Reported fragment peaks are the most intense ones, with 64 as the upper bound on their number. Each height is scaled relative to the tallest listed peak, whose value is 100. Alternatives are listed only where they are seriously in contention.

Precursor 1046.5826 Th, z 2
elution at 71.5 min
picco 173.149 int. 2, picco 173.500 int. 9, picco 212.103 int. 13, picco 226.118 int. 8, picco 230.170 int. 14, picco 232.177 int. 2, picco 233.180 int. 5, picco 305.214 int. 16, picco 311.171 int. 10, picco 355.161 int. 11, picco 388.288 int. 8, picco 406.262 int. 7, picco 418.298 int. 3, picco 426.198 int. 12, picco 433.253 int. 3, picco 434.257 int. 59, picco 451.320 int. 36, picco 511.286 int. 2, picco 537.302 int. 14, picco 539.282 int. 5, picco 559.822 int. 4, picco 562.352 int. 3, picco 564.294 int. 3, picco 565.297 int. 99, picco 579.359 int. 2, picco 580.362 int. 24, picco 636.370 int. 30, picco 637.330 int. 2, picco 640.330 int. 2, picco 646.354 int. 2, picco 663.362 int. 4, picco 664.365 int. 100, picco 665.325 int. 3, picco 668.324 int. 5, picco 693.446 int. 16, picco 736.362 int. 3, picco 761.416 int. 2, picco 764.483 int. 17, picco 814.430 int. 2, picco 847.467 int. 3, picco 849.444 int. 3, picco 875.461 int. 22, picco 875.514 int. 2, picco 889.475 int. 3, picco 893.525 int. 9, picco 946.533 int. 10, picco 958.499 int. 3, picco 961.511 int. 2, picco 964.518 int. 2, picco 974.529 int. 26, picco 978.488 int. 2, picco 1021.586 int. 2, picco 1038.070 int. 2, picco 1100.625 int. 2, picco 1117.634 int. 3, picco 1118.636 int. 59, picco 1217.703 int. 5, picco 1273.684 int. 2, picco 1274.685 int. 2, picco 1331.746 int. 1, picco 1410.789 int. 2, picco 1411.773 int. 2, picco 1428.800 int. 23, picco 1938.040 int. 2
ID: [+304.2071]-EMVPNVPQEALEK[+304.2071]
Assignment confidence: 99%
Runners-up: nothing close
Modified residues: a TMTpro tag on the N-terminus and a TMTpro tag on K13
Formula: C80[13C]14H156N18[15N]4O28S
Calculated monoisotopic mass: 2091.1531 Da
Precursor mass error: -1.2 ppm
Matched intensity: 88%
Cleavages seen: 12 of 12
Neutral mass: 2091.151 Da
Annotated peaks:
* 212.103 = int(PN)
* 226.118 = int(PQ)
* 305.214 = cleaved tag
* 311.171 = int(VPN)
* 355.161 = int(PQE)
* 406.262 = a(1)
* 426.198 = int(PQEA)
* 434.257 = b(1)
* 451.320 = y(1)
* 537.302 = a(2)
* 539.282 = int(PQEAL)
* 559.822 = y(7) 2+
* 562.352 = y(2)-H2O
* 565.297 = b(2)
* 580.362 = y(2)
* 636.370 = a(3)
* 646.354 = b(3)-H2O
* 664.365 = b(3)
* 665.325 = int(PNVPQE)
* 668.324 = int(PQEALE)
* 693.446 = y(3)
* 761.416 = b(4)
* 764.483 = y(4)
* 847.467 = a(5)
* 875.461 = b(5)
* 875.514 = y(5)-H2O
* 893.525 = y(5)
* 946.533 = a(6)
* 974.529 = b(6)
* 1021.586 = y(6)
* 1038.070 = precursor-NH3 2+
* 1100.625 = y(7)-H2O
* 1118.636 = y(7)
* 1217.703 = y(8)
* 1331.746 = y(9)
* 1410.789 = y(10)-H2O
* 1411.773 = y(10)-NH3
* 1428.800 = y(10)

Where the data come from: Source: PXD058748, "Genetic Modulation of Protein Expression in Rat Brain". Derived from Rattus norvegicus. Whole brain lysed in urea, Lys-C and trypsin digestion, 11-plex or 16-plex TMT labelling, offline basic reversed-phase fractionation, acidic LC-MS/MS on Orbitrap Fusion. Sample conditions: material: whole brain. Protease for the digest: trypsin. Precursors were fragmented using HCD; instrument: Orbitrap Fusion.